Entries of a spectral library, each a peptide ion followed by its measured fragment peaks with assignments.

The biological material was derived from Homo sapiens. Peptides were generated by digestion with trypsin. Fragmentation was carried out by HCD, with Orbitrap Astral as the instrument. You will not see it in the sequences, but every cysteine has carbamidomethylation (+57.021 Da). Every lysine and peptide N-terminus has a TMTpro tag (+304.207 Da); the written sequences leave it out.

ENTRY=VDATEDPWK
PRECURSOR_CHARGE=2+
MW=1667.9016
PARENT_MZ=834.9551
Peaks
173.149; 2 / 179.170; 2 / 191.169; 2 / 230.169; 15 / 232.174; 3 / 233.178; 7
256.143; 3 / 305.216; 12 (whole tag) / 316.689; 2 / 376.288; 10 (a1) / 388.287; 6 / 404.280; 22 (b1)
451.321; 37 (y1) / 490.250; 2 / 505.285; 3 / 518.305; 2 / 519.311; 30 (b2) / 542.767; 2
573.313; 3 / 577.325; 3 / 579.332; 3 / 580.329; 4 / 590.343; 10 (b3) / 610.345; 3
637.397; 7 (y2) / 663.394; 2 (a4) / 691.398; 4 (b4) / 716.439; 3 (y3-H2O) / 733.453; 2 / 734.450; 100 (y3)
747.380; 3 / 751.309; 3 / 758.432; 2 / 792.440; 3 (a5) / 820.434; 10 (b5) / 827.440; 2
832.445; 2 (y4-NH3) / 846.396; 2 / 849.476; 4 (y4) / 852.888; 2 / 870.466; 2 / 908.485; 2
917.448; 4 (b6-H2O) / 934.474; 3 / 935.464; 52 (b6) / 978.525; 2 (y5) / 981.871; 3 / 983.457; 2
1057.477; 2 / 1079.576; 6 (y6) / 1109.506; 2 / 1150.615; 7 (y7) / 1190.598; 4 / 1265.623; 3 (y8)
1432.179; 2 / 1506.780; 2 / 1507.787; 6 / 1508.771; 4 / 1508.944; 2 / 1509.773; 6
1510.945; 2 / 1511.781; 2 / 1513.787; 8 / 1513.955; 2
Match probability: 0.99

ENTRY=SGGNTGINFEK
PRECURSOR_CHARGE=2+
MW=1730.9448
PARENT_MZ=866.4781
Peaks
110.071; 34 / 111.077; 23 / 116.071; 24 / 136.038; 22 / 139.061; 21 / 143.611; 51
207.123; 20 / 230.171; 68 / 233.180; 79 / 305.212; 84 / 380.698; 29 / 382.220; 21
392.249; 100 (b1) / 419.256; 25 / 451.320; 43 (y1) / 471.248; 23 / 475.324; 29 / 533.351; 25
549.337; 24 / 569.270; 21 / 582.321; 29 / 592.332; 21 / 603.302; 26 (b4-NH3) / 612.306; 36
646.293; 25 / 666.316; 35 / 675.277; 31 / 676.407; 24 / 705.351; 55 / 727.429; 47 (y3)
763.432; 21 / 764.405; 25 / 795.450; 21 / 798.946; 30 / 816.890; 25 / 821.381; 40
822.168; 24 / 835.386; 24 / 838.435; 30 / 841.469; 45 (y4) / 843.961; 21 / 848.152; 30
851.447; 20 / 857.468; 21 (prec-H2O++) / 861.402; 81 / 863.487; 36 / 884.408; 28 / 1001.521; 24
1005.540; 45 (b8) / 1011.586; 57 (y6) / 1038.419; 21 / 1058.488; 27 / 1105.478; 25 / 1228.732; 27
1265.613; 59 / 1299.647; 81 / 1316.703; 20 / 1330.467; 28 / 1341.661; 21 / 1456.856; 24
1514.804; 27 / 1571.734; 35 / 1575.836; 20 / 1576.845; 24
Match probability: 0.99